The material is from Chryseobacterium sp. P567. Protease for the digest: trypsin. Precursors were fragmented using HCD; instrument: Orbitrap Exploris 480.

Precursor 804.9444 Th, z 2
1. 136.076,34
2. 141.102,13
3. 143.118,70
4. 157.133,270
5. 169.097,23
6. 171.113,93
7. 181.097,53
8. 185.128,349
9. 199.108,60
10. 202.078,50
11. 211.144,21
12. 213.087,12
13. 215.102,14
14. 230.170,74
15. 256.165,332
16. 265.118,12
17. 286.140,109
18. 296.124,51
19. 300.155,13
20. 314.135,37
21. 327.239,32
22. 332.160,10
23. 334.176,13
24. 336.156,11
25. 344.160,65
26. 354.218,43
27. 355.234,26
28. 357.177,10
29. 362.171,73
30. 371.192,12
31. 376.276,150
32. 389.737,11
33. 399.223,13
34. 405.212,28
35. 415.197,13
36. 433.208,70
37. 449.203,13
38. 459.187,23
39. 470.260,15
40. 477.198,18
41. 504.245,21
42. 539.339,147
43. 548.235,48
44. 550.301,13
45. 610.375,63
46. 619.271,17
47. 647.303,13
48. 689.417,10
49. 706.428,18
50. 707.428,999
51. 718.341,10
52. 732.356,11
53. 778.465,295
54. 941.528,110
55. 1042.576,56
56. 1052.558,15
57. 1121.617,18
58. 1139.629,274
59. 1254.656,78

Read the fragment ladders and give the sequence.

Precursor neutral mass is 1607.874 Da (m/z 804.9444, charge state 2+).

Here is the y series, read from the C-terminus and starting from water plus a proton (19.018):
y1 376.276: +357.258 = K(+229.16)
y2 539.339: +163.063 = Y
y3 610.375: +71.036 = A
y4 707.428: +97.053 = P
y5 778.465: +71.037 = A
y6 941.528: +163.063 = Y
y7 1042.576: +101.048 = T
y8 1139.629: +97.053 = P
y9 1254.656: +115.027 = D
Gap from the last y ion to MH+: 354.23 = a stretch of undetermined residues

b series | from N-terminus | start H+ (1.007):
b2 185.128: +184.121 = a gap, perhaps A + L/I
b3 256.165: +71.037 = A
b4 355.234: +99.069 = V
b5 470.260: +115.026 = D

From these steps alone: (184.121 Da)AVDPTYAPAYK(tmt).

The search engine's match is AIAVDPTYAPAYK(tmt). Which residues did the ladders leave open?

AI weighs 184.121, for the gap of 184.121.
The whole peptide comes to 1607.876 Da, against 1607.874 measured.

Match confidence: very high, 99%
Explained peaks:
376.276	y1
539.339	y2
610.375	y3
707.428	y4
778.465	y5
941.528	y6
1042.576	y7
1139.629	y8
1254.656	y9
185.128	b2
256.165	b3
355.234	b4
470.260	b5
689.417	y4-H2O
1121.617	y8-H2O
157.133	a2
327.239	a4
141.102	AP-CO internal
143.118	AV-CO internal
169.097	AP internal
171.113	AV internal
181.097	PT-H2O internal
199.108	PT internal
213.087	DP internal
215.102	VD internal
265.118	TY internal
286.140	AVD internal
296.124	DPT-H2O internal
314.135	DPT internal
332.160	YAP internal
336.156	TYA internal
344.160	PTY-H2O internal
362.171	PTY internal
399.223	IAVD internal
433.208	PTYA internal
477.198	DPTY internal
136.076	Imm-Y
230.170	cleaved tag